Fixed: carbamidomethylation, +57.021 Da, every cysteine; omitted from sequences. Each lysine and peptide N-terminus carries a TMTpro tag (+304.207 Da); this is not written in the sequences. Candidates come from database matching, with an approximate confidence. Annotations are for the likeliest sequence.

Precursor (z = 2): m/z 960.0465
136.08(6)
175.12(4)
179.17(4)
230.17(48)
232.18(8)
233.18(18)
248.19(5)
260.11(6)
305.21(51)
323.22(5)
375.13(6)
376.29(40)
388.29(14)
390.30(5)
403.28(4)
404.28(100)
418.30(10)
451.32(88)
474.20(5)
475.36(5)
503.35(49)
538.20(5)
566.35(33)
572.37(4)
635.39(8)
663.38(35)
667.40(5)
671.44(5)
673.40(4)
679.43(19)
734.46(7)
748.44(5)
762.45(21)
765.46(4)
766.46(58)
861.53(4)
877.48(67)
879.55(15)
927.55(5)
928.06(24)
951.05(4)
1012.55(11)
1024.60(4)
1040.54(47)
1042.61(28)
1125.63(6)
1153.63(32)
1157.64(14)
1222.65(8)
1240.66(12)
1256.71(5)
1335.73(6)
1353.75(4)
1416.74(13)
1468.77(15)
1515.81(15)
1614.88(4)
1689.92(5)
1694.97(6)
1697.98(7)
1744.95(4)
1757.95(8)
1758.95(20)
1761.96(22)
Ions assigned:
136.08	immonium Y
260.11	int VC
305.21	whole tag
375.13	int CVD
376.29	a1
404.28	b1
451.32	y1
474.20	int VCVD
475.36	a2
503.35	b2
538.20	int CVDY
566.35	y2
635.39	a3
663.38	b3
679.43	y3
734.46	a4
762.45	b4
766.46	y4
877.48	b5
879.55	y5
1012.55	a6
1024.60	y6-H2O
1040.54	b6
1042.61	y6
1125.63	a7
1153.63	b7
1157.64	y7
1222.65	b8-H2O
1240.66	b8
1256.71	y8
1335.73	b9-H2O
1353.75	b9
1416.74	y9
1468.77	b10
1515.81	y10
Top hit: VVCVDYISLDK (high)
Chemical formula: C74[13C]14H145N15[15N]4O25S; Error: +2.8 ppm; Explained intensity: 76%; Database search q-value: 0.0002; Order not shown by the fragments: none

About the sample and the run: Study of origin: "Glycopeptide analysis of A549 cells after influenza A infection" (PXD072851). Sample conditions: organism: Homo sapiens; influenza A virus; strain: A549; material: cells; fraction: F13. Peptides were generated by digestion with trypsin. These are HCD spectra.